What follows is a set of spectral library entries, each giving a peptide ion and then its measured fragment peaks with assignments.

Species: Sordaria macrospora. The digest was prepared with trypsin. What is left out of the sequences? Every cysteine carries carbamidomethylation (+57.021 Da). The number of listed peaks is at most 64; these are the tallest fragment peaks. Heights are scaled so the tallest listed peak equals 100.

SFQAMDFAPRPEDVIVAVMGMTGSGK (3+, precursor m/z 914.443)
200.104   10 int QA | 204.135   9 y2+ | 207.113   68 a2+ | 213.160   5 int VI | 235.107   28 b2+
276.134   9 int FQ | 291.166   13 y3+ | 348.188   25 y4+ | 363.167   38 b3+ | 375.166   6
416.196   7 b4-H2O+ | 429.146   5 | 434.204   33 b4+ | 446.170   5 int QAMD | 449.236   35 y5+
580.278   13 y6+ | 595.280   8 int PRPED | 637.298   80 y7+ | 666.329   5 | 680.273   5 b6+
694.351   12 int PRPEDV | 765.388   5 | 768.338   78 y8+ | 807.435   10 | 813.385   6
830.737   13 | 853.402   6 | 867.407   55 y9+ | 878.479   5 | 898.369   7 b8+
906.500   9 | 928.416   6 | 938.447   75 y10+ | 977.543   9 | 1027.473   6
1037.513   47 y11+ | 1130.480   9 | 1140.562   11 | 1150.583   8 | 1151.570   8
1154.574   16 | 1155.059   62 | 1155.534   15 | 1190.109   13 | 1190.585   73
1191.053   14 | 1229.552   8 | 1249.665   12 y13+ | 1254.607   19 | 1271.602   7
1340.598   6 | 1342.631   8 | 1441.720   11 | 1492.628   5 | 1493.643   7
1540.755   10 | 1591.711   13 b14+ | 1591.741   11 | 1704.767   5 | 1843.939   100 y18+
1914.979   55 y19+ | 2062.046   89 y20+ | 2177.071   100 y21+ | 2490.166   26 y24-NH3+
Estimated confidence: very high

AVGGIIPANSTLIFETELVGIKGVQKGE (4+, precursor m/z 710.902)
199.176   9 | 200.139   6 a3+ | 228.134   41 b3+ | 231.097   10 int ET | 233.165   13 int IF-CO
240.134   8 | 249.123   11 int FE-CO | 261.159   7 int IF | 277.117   17 int FE | 283.140   34 int PAN
285.155   18 b4+ | 299.171   19 | 313.224   9 | 333.177   24 y3+ | 341.218   12 int GGII
342.131   4 | 344.181   8 int TEL | 352.162   8 | 360.149   9 | 370.172   8 int PANS
370.245   23 a5+ | 396.225   8 int IPAN | 398.240   30 b5+ | 412.254   17 | 435.199   16
443.224   5 y4-H2O+ | 453.203   13 | 461.234   8 y4+ | 466.302   7 | 483.333   13
507.207   5 int FETE | 511.325   35 b6+ | 548.280   6 | 566.295   13 | 567.288   10
583.359   5 | 584.303   14 int PANSTL | 602.282   9 | 617.325   25 y6+ | 620.286   6
680.382   9 | 697.382   14 | 735.397   4 y14-NH3++ | 743.909   5 y14++ | 744.411   16
745.422   30 y7+ | 858.499   6 y8+ | 915.521   100 y9+ | 963.516   17 b11-H2O+ | 981.534   20 b11+
1014.595   27 y10+ | 1094.610   11 b12+ | 1127.668   11 y11+ | 1256.706   6 y12+ | 1257.709   8 y12+ isotope
1357.760   55 y13+ | 1487.798   5 | 1633.870   65 y15+ | 1746.956   37 y16+ | 1860.042   27 y17+
1962.072   7 | 2295.225   8 | 2330.221   21 | 2330.248   15 y22+
Estimated confidence: very high